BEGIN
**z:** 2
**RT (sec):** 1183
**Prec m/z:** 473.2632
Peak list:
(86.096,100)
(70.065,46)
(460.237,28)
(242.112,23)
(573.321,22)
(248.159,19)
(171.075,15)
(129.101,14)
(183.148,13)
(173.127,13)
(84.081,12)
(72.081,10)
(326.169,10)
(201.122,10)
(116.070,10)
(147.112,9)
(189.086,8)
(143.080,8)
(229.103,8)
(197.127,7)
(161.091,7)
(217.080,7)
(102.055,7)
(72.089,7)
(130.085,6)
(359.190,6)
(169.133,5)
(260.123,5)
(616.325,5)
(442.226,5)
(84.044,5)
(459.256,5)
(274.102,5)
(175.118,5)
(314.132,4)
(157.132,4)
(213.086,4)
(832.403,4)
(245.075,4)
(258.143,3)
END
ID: STAIPVETK (prob. 99%)
Theoretical neutral mass: 944.5179 Da
Precursor mass error: -6.4 ppm
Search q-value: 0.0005
Protein match: mannose-1-phosphate guanylyltransferase (cpsB, A0A0K2GG84)
Position in protein: 478-486
Stretches of unproven order: S1-T2, P5-E7
Ions assigned: 147.112 [y1 +K], 248.159 [y2 +T], 573.321 [y5 +PVE], 189.086 [b2 +ST], 260.123 [b3 +A], 129.101 [y1-H2O], 130.085 [y1-NH3], 359.190 [y3-H2O], 171.075 [b2-H2O], 242.112 [b3-H2O], 161.091 [a2], 169.133 [int. PV-CO], 197.127 [int. PV], 326.169 [int. PVE], 70.065 [immonium P], 72.081 [immonium V], 84.044 [immonium E-H2O], 84.081 [immonium K-NH3], 86.096 [immonium L/I], 102.055 [immonium E]

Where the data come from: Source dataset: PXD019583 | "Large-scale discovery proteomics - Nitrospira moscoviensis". In terms of species, the sample is from Nitrospira moscoviensis. Experimental condition: run type: fraction series; strain: M-1; genome: NZ_CP011801.1; material: cells; medium: NOB mineral salts medium with nitrite; setting: membrane bioreactor, steady state; extract: soluble protein fraction, high pH reversed-phase fractionated; fraction: high pH fraction 1. enzyme=trypsin. Which instrument? Q Exactive.